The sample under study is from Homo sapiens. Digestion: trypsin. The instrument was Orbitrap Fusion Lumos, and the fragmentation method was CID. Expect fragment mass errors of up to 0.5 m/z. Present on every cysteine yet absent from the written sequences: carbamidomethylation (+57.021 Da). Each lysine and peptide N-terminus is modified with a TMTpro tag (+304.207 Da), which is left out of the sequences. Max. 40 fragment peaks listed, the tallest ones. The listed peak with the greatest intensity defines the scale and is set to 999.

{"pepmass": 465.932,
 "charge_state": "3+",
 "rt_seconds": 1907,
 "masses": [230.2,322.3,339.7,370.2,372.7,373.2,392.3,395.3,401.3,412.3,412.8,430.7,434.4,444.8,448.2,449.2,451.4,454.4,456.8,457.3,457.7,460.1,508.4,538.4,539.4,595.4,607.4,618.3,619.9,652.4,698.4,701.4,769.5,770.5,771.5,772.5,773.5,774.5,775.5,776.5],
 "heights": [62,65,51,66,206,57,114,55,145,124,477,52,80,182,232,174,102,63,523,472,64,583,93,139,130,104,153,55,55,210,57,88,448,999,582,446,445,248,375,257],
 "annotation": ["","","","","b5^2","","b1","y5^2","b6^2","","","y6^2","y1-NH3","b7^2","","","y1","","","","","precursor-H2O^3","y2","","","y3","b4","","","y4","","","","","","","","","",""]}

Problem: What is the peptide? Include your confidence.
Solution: SGSAHGSGK - 99%